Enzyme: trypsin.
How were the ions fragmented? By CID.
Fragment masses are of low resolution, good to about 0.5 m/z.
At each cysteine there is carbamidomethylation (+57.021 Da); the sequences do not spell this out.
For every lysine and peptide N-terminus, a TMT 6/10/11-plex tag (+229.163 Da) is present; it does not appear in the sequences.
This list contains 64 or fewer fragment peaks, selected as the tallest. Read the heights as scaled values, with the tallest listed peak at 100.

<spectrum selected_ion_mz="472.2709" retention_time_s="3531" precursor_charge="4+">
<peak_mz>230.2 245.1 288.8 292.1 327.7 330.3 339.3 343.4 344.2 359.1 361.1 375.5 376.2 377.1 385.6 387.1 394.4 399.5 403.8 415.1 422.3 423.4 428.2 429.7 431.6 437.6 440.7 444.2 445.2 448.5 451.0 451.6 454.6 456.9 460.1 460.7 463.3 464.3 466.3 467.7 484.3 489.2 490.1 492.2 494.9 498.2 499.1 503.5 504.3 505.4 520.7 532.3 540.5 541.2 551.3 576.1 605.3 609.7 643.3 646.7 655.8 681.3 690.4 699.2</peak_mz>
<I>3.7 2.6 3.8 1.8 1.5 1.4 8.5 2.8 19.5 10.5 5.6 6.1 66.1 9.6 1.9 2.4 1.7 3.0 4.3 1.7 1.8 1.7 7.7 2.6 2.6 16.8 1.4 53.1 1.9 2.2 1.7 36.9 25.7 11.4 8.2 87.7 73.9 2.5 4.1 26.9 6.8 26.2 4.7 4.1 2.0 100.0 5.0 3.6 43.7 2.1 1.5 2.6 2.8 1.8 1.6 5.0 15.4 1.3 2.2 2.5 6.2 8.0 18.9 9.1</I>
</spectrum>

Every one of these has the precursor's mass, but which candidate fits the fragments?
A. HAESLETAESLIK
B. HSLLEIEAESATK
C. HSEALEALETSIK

C fits best. Matched b and y ions: 9 for A, 2 for B and 17 for C.

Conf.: confident
Fragment ions: y1+ (376.2); y2+ (489.2); y6++ (460.7); b7++ (484.3); b9++ (605.3); b10++ (655.8); b11++ (699.2); b11-H2O++ (690.4); y4++ or a1+ (339.3); precursor-H2O++++ (467.7); y1+ 13C (377.1); y2+ 13C (490.1)